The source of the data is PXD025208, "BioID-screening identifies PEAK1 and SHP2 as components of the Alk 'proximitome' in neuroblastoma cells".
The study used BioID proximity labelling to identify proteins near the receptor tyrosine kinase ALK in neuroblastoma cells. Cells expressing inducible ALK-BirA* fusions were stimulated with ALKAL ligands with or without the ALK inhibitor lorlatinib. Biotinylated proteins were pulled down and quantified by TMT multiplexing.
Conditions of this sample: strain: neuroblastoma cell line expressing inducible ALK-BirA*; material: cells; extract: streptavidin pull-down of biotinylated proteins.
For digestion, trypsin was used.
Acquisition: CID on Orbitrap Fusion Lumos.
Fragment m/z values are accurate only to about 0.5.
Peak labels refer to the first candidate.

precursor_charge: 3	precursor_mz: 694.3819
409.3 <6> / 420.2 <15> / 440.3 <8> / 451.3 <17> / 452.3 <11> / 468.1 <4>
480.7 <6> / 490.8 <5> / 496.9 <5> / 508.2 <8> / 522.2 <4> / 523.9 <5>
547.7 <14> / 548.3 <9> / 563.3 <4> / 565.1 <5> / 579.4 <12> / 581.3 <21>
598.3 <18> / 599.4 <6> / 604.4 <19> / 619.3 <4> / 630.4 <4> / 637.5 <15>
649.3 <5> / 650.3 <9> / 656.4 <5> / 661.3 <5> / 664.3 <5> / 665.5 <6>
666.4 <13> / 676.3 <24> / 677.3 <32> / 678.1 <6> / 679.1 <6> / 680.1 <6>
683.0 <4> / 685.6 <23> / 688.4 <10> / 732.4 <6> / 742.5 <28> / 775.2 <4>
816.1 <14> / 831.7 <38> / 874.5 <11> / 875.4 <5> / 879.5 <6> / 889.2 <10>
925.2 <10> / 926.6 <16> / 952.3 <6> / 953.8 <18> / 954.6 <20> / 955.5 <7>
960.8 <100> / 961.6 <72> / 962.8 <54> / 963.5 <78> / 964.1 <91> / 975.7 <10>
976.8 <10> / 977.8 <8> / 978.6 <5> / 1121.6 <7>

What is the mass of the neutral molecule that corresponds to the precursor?
In daltons, 2080.124, from (m/z − 1.00728) × 3.

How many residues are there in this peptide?
The peptide is 11 residues long.

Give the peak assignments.
b1 = 420.2 | y3 = 451.3 | y4-NH3 = 581.3 | y4 = 598.3 | y4 M+1 = 599.4 | b5^2 = 604.4 | p-H2O^3 = 688.4 | b7^2 = 742.5 | b8^2 = 816.1 | y10^2 = 831.7 | y6 = 874.5 | y6 M+1 = 875.4 | b10^2 = 953.8

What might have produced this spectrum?
(+304.21)-DK(+304.21)QNIFEFFER - confident, 99%